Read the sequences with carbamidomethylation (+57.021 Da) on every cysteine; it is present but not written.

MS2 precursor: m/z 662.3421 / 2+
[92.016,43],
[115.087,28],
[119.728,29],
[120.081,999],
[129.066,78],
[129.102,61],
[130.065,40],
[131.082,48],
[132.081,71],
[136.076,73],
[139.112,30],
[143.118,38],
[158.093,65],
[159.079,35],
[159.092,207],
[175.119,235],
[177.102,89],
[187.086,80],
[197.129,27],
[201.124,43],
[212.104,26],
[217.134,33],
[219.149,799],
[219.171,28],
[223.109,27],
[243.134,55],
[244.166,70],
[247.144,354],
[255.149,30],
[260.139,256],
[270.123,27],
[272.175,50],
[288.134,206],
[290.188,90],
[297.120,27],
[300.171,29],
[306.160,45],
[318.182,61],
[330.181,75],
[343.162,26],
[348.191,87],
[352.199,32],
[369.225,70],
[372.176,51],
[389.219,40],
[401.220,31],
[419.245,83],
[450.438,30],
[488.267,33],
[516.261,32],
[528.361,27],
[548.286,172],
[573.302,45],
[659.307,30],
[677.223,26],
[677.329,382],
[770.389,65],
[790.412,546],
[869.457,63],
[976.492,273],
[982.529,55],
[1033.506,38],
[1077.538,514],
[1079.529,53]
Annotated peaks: y1 +R (175.119), y2 +M (306.160), y3 +I (419.245), y4 +E (548.286), y5 +E (677.329), y6 +I (790.412), y7 +W (976.492), y8 +T (1077.538), b2 +FV (247.144), b3 +T (348.191), y1-NH3 (158.093), b3-H2O (330.181), b4-H2O (516.261), a2 (219.149), internal VT (201.124), internal IE (243.134), internal TW-CO (260.139), internal TW-H2O (270.123), internal WI-CO (272.175), internal TW (288.134), internal WI (300.171), internal IEE (372.176), internal TWI (401.220), imm. F (120.081), imm. W (159.092)
Proposed sequence: FVTWIEEIMR [99%]
Modifications: none
Formula: C62H94N14O16S
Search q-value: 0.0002
Measured neutral mass: 1322.670 Da

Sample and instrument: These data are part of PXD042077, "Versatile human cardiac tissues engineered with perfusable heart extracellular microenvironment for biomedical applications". The sample originates from Sus scrofa domesticus. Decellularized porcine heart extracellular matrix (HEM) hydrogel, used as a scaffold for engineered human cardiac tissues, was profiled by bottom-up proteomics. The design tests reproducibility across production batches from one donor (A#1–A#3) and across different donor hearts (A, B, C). Conditions of this sample: material: decellularized heart extracellular matrix hydrogel. The proteins were cleaved with trypsin. MS/MS on Q Exactive HF, fragmentation by HCD.